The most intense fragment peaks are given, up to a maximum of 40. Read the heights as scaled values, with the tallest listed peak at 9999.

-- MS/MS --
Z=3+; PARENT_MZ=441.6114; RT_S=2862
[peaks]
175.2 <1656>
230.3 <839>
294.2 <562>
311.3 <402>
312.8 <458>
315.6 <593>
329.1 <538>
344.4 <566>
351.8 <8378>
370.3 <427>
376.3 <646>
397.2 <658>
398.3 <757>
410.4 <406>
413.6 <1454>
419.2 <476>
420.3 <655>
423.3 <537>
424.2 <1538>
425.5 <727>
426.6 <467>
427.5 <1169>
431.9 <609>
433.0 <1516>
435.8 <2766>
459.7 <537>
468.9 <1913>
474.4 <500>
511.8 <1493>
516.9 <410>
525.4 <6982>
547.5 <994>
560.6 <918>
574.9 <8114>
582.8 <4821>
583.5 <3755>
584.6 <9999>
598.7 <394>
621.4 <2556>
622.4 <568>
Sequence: (+229.16)-K(+229.16)DFSLVR
Estimated confidence: very high, 99%
Mods: a TMT 6/10/11-plex tag on the N-terminus and a TMT 6/10/11-plex tag on K1; Chemical formula: C55[13C]8H105N13[15N]2O15; Calculated mass: 1321.8124 Da; Matched intensity: 47%; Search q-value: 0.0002; Measured neutral mass: 1321.812 Da; Order taken from the database: K1-D2
Assigned peaks: 175.2 is y1, 474.4 is y4, 621.4 is y5, 311.3 is y5++, 351.8 is b2++, 468.9 is b4++, 525.4 is b5++, 574.9 is b6++, 435.8 is parent-H2O+++, 622.4 is y5 isotope

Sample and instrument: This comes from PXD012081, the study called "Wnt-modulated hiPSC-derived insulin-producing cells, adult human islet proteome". Source organism: Homo sapiens. Conditions of this sample: run type: fraction series; material: hiPSC-derived pancreatic endocrine cells and adult pancreatic islets (mixed in TMT pool); extract: basic pH reversed-phase peptide fraction. Digestion: trypsin. These are CID spectra acquired on Orbitrap Fusion. Fragments were measured at unit resolution, so match them within 0.5 m/z.